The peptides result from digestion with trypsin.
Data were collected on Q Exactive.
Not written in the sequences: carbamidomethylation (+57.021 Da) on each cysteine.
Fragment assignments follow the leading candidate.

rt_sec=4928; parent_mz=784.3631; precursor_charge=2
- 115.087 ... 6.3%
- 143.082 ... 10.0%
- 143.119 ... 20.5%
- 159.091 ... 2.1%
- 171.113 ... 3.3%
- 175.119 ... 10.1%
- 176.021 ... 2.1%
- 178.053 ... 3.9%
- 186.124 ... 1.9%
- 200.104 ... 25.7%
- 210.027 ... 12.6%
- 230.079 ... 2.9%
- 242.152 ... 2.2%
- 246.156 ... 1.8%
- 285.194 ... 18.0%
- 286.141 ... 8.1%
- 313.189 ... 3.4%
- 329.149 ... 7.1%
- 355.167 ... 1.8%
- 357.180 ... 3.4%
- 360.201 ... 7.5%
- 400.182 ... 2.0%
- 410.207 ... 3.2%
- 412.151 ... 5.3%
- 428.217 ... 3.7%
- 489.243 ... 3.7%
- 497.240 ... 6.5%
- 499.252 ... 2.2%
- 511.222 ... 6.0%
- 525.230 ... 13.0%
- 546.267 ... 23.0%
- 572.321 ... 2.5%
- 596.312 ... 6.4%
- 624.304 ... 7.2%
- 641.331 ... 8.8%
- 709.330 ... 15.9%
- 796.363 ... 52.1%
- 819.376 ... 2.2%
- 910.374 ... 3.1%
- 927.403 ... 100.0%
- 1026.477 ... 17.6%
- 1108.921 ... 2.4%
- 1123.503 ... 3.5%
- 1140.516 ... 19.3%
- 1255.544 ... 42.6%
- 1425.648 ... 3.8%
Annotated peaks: y1 175.119; y2 246.156; y3 360.201; y4 489.243; y5 546.267; y6 709.330; y7 796.363; y8 927.403; y9 1026.477; y10 1140.516; y11 1255.544; y13 1425.648; b2 143.082; b3 200.104; b4 313.189; b5 428.217; b7 641.331; y8-NH3 910.374; b5-H2O 410.207; b6-NH3 525.230; b7-NH3 624.304; a2 115.087; a4 285.194; int. GI-CO 143.119; int. GI 171.113; int. DN 230.079; int. AGI 242.152; int. GID 286.141; int. DNV 329.149; int. AGID 357.180; int. GIDN 400.182
Best match: AAGIDNVMSYGENAR (confidence 0.99)
Matched intensity: 88%; Bonds covered: 13 of 14; Observed mass: 1566.712 Da; Order taken from the database: none